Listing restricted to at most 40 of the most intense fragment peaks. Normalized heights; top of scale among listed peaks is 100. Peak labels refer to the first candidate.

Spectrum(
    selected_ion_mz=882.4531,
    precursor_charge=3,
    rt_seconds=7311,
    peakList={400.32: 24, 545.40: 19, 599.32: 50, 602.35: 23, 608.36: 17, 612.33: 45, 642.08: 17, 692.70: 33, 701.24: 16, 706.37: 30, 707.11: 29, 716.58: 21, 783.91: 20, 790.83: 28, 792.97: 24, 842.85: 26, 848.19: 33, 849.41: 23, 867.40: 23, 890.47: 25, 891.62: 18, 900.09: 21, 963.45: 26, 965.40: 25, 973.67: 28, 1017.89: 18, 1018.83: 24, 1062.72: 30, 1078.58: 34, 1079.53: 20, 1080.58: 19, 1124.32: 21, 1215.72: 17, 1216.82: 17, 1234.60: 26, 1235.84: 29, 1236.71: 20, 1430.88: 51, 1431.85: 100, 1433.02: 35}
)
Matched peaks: y4 (545.40) | y5 +G (602.35) | y6 +V (701.24) | y7 +F (848.19) | y8 +D (963.45) | y9 +V (1062.72) | y11 +TA (1234.60) | y13 +PV (1430.88) | y18^2 (1017.89) | b2 +(+229.16)-GL (400.32) | b4 +PD (612.33) | b6 +YD (890.47) | b8 +TS (1078.58) | b9 +H (1215.72) | b9^2 (608.36) | b11^2 +PV (706.37) | b6 M+1 (891.62) | b8 M+1 (1079.53)
Peptide call: (+229.16)-GLPDYDTSHPVTAVDFVGEQLR
Reliability: 99%
Molecular formula: C115[13C]4H182N29[15N]O38
Share of listed intensity explained: 43%
Bonds covered: 12 of 21
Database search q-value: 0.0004
Protein match: DNA-directed RNA polymerase (PAPYR_10498, A0ABQ8U5V8)
Order not shown by the fragments: G1-L2, P3-D4, Y5-D6, T7-S8, P10-V11, T12-A13, E19-R22

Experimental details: Material from Paratrimastix pyriformis was analysed. Recorded for this sample: material: cells; tmt channels: differential centrifugation subcellular fractions (LOPIT). The peptides result from digestion with trypsin. MS/MS on Orbitrap Fusion, fragmentation by CID. Fragment m/z values are accurate only to about 0.5.